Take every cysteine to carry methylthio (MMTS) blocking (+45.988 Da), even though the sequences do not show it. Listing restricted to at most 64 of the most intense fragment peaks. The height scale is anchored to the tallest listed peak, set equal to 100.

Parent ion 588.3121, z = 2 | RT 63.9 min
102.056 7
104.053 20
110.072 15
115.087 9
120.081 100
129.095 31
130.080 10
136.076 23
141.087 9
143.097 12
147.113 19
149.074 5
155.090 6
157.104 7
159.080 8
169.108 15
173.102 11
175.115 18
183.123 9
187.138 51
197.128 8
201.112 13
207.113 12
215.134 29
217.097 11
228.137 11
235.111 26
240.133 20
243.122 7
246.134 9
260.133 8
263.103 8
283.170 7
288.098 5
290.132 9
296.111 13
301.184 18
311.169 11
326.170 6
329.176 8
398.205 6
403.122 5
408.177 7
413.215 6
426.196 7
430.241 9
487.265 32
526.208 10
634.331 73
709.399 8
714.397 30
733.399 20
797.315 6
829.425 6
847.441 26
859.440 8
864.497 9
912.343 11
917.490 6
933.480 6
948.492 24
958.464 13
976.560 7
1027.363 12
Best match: AGVTNVFGPGTR
Est. probability: 0.99
Mods: none
Chemical formula: C51H82N16O16
Calculated mass: 1174.6095 Da
Mass error: +0.1 ppm
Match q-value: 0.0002
Source protein: Methylmalonyl-CoA mutase, mitochondrial (MUT, A0A8V0Y0K4)
Taxon: Gallus gallus
Observed mass: 1174.610 Da
Fragment annotation: 120.081 -> Imm-F | 228.137 -> b3 | 311.169 -> b4-H2O | 413.215 -> y4-NH3 | 426.196 -> b5-NH3 | 430.241 -> y4 | 487.265 -> y5 | 634.331 -> y6 | 733.399 -> y7 | 829.425 -> y8-H2O | 847.441 -> y8 | 948.492 -> y9

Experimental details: Organism: Gallus gallus. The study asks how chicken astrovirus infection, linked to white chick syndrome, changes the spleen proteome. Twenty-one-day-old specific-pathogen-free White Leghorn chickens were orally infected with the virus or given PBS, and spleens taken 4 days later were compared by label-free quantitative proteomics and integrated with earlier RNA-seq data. Sample conditions: strain: specific-pathogen-free White Leghorn; material: spleen; time: 4 days post-infection. enzyme=trypsin. The instrument used was Q Exactive.